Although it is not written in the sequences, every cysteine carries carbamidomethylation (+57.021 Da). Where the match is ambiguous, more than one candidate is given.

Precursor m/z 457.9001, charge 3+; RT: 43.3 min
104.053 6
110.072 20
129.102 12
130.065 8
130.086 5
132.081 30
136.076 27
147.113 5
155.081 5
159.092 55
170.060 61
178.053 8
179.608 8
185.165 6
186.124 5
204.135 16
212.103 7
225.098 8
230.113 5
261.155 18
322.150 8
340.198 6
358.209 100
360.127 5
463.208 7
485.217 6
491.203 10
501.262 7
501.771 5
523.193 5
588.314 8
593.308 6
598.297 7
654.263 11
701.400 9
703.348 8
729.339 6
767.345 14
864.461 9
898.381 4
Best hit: WPSHYLMVPGGK
Confidence: 99%
Theoretical neutral mass: 1370.6805 Da | Error: -1.5 ppm | Bond coverage: 9 of 11 | Source protein: Protein-arginine deiminase type-4 (PADI4, Q9UM07) | Organism: Homo sapiens | Neutral mass: 1370.678 Da
Identified fragments: 104.05 (imm(M)); 110.07 (imm(H)); 129.10 (y1-H2O); 130.09 (y1-NH3); 136.08 (imm(Y)); 147.11 (y1); 155.08 (PG internal); 159.09 (imm(W)); 179.61 (y4 2+); 186.12 (y2-H2O); 204.14 (y2); 212.10 (PGG internal); 225.10 (SH internal); 261.16 (y3); 322.15 (PSH internal); 340.20 (y4-H2O); 358.21 (y4); 485.22 (PSHY internal); 501.26 (y9 2+); 588.31 (y6); 593.31 (y11 2+); 598.30 (PSHYL internal); 701.40 (y7); 729.34 (PSHYLM internal); 864.46 (y8)

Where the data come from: The proteins had been digested by trypsin. Peptides were fragmented with HCD and the spectra were recorded on Q Exactive.